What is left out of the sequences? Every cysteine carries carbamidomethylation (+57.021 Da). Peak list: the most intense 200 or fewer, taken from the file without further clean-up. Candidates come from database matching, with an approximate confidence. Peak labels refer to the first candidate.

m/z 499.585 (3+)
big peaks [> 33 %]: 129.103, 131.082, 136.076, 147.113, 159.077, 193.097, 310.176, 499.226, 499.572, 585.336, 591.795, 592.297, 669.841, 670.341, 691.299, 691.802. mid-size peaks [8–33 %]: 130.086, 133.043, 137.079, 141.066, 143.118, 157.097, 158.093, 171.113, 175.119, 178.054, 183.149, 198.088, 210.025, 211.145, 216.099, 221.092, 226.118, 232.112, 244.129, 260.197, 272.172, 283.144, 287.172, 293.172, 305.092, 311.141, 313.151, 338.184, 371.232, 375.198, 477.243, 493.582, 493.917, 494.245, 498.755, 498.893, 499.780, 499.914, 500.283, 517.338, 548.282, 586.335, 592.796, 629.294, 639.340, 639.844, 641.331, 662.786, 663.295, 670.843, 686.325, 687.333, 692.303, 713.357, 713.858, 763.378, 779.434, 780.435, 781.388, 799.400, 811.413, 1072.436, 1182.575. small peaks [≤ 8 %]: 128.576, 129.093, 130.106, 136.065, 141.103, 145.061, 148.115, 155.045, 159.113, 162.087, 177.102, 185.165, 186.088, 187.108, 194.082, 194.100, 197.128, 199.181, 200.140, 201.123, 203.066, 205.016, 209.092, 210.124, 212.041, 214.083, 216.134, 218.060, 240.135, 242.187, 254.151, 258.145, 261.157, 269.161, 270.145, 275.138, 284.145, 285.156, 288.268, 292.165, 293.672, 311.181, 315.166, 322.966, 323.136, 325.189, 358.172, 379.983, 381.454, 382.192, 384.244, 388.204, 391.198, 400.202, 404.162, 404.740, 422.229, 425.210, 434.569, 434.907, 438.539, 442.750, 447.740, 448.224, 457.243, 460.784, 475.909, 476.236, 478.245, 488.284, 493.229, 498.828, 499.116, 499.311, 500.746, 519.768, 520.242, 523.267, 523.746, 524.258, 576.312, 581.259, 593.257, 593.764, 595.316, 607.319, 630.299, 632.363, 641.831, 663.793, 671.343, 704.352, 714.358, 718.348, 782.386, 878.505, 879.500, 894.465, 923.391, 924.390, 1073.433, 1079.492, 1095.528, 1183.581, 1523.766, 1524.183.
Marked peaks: 147.113 = y1, 260.197 = y2, 517.338 = y4, 632.363 = y5, 779.434 = y6, 878.505 = y7, 519.768 = y8^2+, 548.282 = y9^2+, 1182.575 = y10, 591.795 = y10^2+, 641.331 = y11^2+, 669.841 = y12^2+, 713.357 = y13^2+, 475.909 = y13^3+, 159.077 = b2, 216.099 = b3, 315.166 = b4, 129.103 = y1-H2O, 130.086 = y1-NH3, 242.187 = y2-H2O, 371.232 = y3-H2O, 704.352 = y13-H2O^2+, 141.066 = b2-H2O, 198.088 = b3-H2O, 131.082 = a2, 287.172 = a4, 493.582 = precursor-H2O^3+, 226.118 = int. SGV-H2O, 244.129 = int. SGV, 305.092 = int. SGC, 391.198 = int. FDK, 404.162 = int. VSGC, 520.242 = int. FDKE, 133.043 = Imm-C(cam), 130.106 = y1-H2O iso1, 148.115 = y1 iso1, 493.917 = precursor-H2O^3+ iso1, 592.297 = y10^2+ iso1, 592.796 = y10^2+ iso2, 641.831 = y11^2+ iso1, 670.341 = y12^2+ iso1, 670.843 = y12^2+ iso2, 671.343 = y12^2+ iso3, 713.858 = y13^2+ iso1, 714.358 = y13^2+ iso2, 780.435 = y6 iso1, 1183.581 = y10 iso1
Ranked matches:
1. ASGVSGCVFDKELK, confident, 99%
Theoretical neutral mass: 1495.7341 Da
Intensity explained: 42%
Bonds covered: 12 of 13
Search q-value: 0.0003
Protein: Uncharacterized protein (DDB_G0272586, Q556K5)
Precursor neutral mass: 1495.733 Da

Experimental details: Organism(s): Dictyostelium discoideum. Sample details: strain: AX3; genotype: wild type; treatment: immunoprecipitation with anti-O-Ser-fucose antibody; extract: anti-FOS immunoprecipitate. The digesting enzyme was trypsin. Measured on Q Exactive Plus (HCD).